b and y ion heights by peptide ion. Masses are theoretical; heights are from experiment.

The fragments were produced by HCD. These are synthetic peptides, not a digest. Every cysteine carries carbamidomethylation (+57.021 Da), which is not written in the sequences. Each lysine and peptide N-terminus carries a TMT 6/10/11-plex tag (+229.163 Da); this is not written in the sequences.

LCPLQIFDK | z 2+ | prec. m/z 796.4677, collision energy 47
1. (343.254, 1000) b1
2. (376.276, 980) y1
3. (491.303, 190) y2
4. (503.285, 770) b2
5. (600.338, 80) b3
6. (638.371, 240) y3
7. (713.422, 170) b4
8. (751.455, 110) y4
9. (841.480, 190) b5
10. (879.514, 40) y5
11. (954.564, 20) b6
12. (992.598, 20) y6
13. (1089.651, 40) y7
14. (1216.660, 10) b8

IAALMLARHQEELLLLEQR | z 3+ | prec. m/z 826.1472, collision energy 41
1. (175.119, 820) y1
2. (303.178, 910) y2
3. (343.254, 520) b1
4. (414.291, 410) b2
5. (485.328, 410) b3
6. (535.341, 130) b8++
7. (598.413, 610) b4
8. (658.388, 220) y5
9. (667.900, 130) b10++
10. (729.453, 660) b5
11. (771.472, 240) y6
12. (796.943, 1000) b12++
13. (842.537, 370) b6
14. (853.485, 950) b13++
15. (884.556, 340) y7
16. (910.027, 510) b14++
17. (913.574, 220) b7
18. (966.569, 130) b15++
19. (996.557, 150) y16++
20. (1013.599, 280) y8
21. (1032.075, 110) y17++
22. (1067.594, 390) y18++
23. (1142.642, 420) y9
24. (1270.700, 340) y10
25. (1407.759, 480) y11

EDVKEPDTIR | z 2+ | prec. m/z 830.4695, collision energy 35
1. (175.119, 460) y1
2. (288.203, 80) y2
3. (359.213, 150) b1
4. (389.251, 1000) y3
5. (474.240, 430) b2
6. (504.278, 20) y4
7. (530.308, 90) b5++
8. (544.319, 40) y7++
9. (573.308, 100) b3
10. (593.853, 400) y8++
11. (601.330, 590) y5
12. (636.348, 320) b7++
13. (651.367, 130) y9++
14. (686.872, 100) b8++
15. (730.373, 70) y6
16. (743.414, 70) b9++
17. (930.566, 140) b4
18. (1059.609, 200) b5
19. (1087.631, 50) y7
20. (1186.699, 120) y8
21. (1271.688, 210) b7
22. (1301.726, 50) y9
23. (1372.736, 20) b8
24. (1485.820, 60) b9

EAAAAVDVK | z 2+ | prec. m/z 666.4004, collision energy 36
1. (359.213, 440) b1
2. (376.276, 330) y1
3. (430.250, 310) b2
4. (475.344, 1000) y2
5. (501.287, 410) b3
6. (572.324, 430) b4
7. (590.371, 260) y3
8. (643.361, 440) b5
9. (689.440, 230) y4
10. (742.430, 260) b6
11. (760.477, 250) y5
12. (831.514, 230) y6
13. (857.457, 830) b7
14. (902.551, 200) y7
15. (956.525, 140) b8
16. (973.588, 250) y8

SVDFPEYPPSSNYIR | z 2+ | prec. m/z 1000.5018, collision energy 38
1. (175.119, 150) y1
2. (288.203, 30) y2
3. (317.202, 270) b1
4. (416.271, 130) b2
5. (451.266, 30) y3
6. (467.243, 10) y8++
7. (531.298, 1000) b3
8. (565.309, 20) y4
9. (652.341, 30) y5
10. (678.366, 220) b4
11. (739.373, 10) y6
12. (775.419, 30) b5
13. (836.426, 50) y7
14. (904.461, 180) b6
15. (933.479, 250) y8
16. (1067.525, 90) b7
17. (1096.542, 120) y9
18. (1225.585, 20) y10
19. (1322.638, 160) y11
20. (1469.706, 140) y12
21. (1584.733, 20) y13

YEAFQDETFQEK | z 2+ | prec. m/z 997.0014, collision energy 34
1. (376.276, 900) y1
2. (393.234, 610) b1
3. (505.318, 510) y2
4. (522.276, 1000) b2
5. (593.313, 710) b3
6. (633.377, 410) y3
7. (740.382, 490) b4
8. (780.445, 330) y4
9. (868.440, 320) b5
10. (881.493, 310) y5
11. (983.467, 810) b6
12. (1010.536, 650) y6
13. (1112.510, 310) b7
14. (1125.562, 340) y7
15. (1213.557, 180) b8
16. (1253.621, 220) y8
17. (1360.626, 110) b9
18. (1400.690, 260) y9
19. (1471.727, 250) y10
20. (1488.684, 110) b10
21. (1600.769, 100) y11
22. (1617.727, 100) b11